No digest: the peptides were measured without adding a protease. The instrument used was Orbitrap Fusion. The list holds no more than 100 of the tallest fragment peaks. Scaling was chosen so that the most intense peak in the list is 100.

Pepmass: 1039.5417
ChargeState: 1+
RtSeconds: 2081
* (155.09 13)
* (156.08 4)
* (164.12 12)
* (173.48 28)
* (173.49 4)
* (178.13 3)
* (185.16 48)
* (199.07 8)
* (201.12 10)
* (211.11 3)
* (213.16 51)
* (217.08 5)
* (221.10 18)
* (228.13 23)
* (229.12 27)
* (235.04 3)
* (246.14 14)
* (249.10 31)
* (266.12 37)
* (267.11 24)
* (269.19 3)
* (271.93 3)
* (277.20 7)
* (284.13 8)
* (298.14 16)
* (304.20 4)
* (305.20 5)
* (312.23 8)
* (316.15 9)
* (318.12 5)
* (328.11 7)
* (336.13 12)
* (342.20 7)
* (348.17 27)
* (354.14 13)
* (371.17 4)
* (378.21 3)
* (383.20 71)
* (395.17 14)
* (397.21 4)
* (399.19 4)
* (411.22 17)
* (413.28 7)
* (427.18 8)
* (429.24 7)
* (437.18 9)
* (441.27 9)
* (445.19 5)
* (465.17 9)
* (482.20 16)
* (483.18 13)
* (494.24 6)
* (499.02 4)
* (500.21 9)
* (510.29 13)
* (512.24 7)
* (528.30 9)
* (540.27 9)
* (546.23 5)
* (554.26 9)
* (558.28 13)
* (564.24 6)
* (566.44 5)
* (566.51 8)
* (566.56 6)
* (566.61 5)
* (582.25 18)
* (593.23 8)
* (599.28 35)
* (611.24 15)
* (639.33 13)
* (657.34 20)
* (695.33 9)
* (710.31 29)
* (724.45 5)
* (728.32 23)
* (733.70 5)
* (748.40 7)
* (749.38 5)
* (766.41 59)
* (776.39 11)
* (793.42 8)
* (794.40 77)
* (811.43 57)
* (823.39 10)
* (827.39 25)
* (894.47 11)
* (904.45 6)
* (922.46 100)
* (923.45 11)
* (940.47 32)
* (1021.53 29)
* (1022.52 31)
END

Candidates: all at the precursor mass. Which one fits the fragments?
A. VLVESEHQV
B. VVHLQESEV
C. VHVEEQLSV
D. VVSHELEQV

Chosen: A (VLVESEHQV).

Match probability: 99%
Marked peaks:
- 185.16: a2
- 199.07: internal ES-H2O
- 201.12: internal VE-CO
- 211.11: internal VE-H2O
- 213.16: b2
- 217.08: internal ES
- 228.13: y2-H2O
- 229.12: internal VE
- 246.14: y2
- 249.10: internal EH-H2O
- 266.12: internal HQ
- 267.11: internal EH
- 298.14: internal VES-H2O
- 312.23: b3
- 316.15: internal VES
- 336.13: internal SEH-H2O
- 342.20: internal LVE
- 354.14: internal SEH
- 383.20: y3
- 395.17: internal EHQ
- 413.28: a4
- 429.24: internal LVES
- 441.27: b4
- 445.19: internal VESE
- 482.20: internal SEHQ
- 483.18: internal ESEH
- 494.24: y4-H2O
- 510.29: b5-H2O
- 512.24: y4
- 528.30: b5
- 582.25: y5-NH3
- 599.28: y5
- 639.33: b6-H2O
- 657.34: b6
- 710.31: y6-H2O
- 728.32: y6
- 766.41: a7
- 776.39: b7-H2O
- 794.40: b7
- 827.39: y7
- 894.47: a8
- 904.45: b8-H2O
- 922.46: b8
- 923.45: y8-NH3
- 940.47: y8
- 1021.53: parent-H2O
- 1022.52: parent-NH3